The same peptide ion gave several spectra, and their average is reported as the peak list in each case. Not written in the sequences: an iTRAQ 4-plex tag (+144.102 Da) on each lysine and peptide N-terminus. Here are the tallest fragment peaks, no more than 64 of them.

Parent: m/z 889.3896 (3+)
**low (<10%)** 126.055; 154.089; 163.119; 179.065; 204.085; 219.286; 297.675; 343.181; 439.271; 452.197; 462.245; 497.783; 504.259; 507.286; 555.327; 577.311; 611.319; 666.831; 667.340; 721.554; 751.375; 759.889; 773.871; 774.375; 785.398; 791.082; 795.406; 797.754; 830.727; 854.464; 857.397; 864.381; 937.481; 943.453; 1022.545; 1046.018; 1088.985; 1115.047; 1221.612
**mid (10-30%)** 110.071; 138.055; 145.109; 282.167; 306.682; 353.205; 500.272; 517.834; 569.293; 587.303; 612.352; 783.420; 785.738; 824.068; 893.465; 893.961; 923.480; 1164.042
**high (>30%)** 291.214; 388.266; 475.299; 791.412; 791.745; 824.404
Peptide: HAFSPVAS(ph)VES(ph)AS(ph)GETLHSPK (confidence 35%); else HAFSPVAS(ph)VESAS(ph)GET(ph)LHSPK (confidence 30%); else HAFSPVAS(ph)VES(ph)ASGET(ph)LHSPK (confidence 30%)
Positional isomers that this scan does not fully resolve.
Species: Mus musculus
Fragment ions, taking the likeliest candidate: 110.071 = imm. H | 145.109 = intact tag | 282.167 = b1 | 291.214 = y1 | 297.675 = y4-H2O++ | 306.682 = y4++ | 353.205 = b2 | 388.266 = y2 | 462.245 = b8-H3PO4++ | 475.299 = y3 | 500.272 = b3 | 569.293 = b4-H2O | 587.303 = b4 | 612.352 = y4 | 783.420 = b6 | 854.464 = b7 | 923.480 = b8-H3PO4 | 1022.545 = b9-H3PO4

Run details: The sample under study is from Mus musculus. Fragmented by HCD.